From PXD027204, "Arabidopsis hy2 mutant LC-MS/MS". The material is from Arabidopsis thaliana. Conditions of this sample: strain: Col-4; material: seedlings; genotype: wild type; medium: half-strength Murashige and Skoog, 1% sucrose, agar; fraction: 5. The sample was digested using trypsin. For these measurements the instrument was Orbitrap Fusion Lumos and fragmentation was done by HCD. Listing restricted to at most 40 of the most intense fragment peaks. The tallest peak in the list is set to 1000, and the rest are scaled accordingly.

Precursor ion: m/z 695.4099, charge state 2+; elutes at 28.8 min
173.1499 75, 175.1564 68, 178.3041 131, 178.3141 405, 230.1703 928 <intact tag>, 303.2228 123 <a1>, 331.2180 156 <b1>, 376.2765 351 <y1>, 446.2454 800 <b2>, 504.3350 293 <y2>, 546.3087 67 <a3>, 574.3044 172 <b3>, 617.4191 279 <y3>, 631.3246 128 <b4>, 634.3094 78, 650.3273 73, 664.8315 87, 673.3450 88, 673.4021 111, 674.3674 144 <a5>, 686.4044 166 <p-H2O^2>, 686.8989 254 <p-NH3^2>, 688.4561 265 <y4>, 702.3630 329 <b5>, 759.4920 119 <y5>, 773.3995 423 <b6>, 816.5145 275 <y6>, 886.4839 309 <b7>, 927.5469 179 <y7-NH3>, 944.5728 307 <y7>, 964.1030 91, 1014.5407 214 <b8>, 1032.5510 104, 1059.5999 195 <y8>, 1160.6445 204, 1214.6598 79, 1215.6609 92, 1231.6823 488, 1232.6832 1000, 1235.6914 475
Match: [TMT6plex]-TDQGAALQK[TMT6plex]
ID confidence: high
Modifications: a TMT 6/10/11-plex tag on the N-terminus and a TMT 6/10/11-plex tag on K9
Elemental formula: C54[13C]8H106N14[15N]2O19
Cleavages seen: 8 of 8
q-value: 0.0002
Measured neutral mass: 1388.805 Da